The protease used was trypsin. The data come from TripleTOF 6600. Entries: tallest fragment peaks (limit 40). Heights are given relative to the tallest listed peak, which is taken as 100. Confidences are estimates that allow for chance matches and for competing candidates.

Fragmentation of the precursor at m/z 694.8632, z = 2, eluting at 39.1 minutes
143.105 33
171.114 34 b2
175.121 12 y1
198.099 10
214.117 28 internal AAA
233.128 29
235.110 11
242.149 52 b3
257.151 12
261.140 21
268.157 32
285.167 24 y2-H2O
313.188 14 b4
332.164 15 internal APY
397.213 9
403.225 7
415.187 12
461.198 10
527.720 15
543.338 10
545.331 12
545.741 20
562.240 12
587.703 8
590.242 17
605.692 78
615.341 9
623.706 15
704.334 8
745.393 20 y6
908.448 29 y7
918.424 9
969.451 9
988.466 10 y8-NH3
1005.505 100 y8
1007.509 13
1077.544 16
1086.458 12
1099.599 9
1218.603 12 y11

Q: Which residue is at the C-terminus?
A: That is arginine (R).

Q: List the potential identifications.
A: VAAAAPYAEEIQR
Match probability: 99%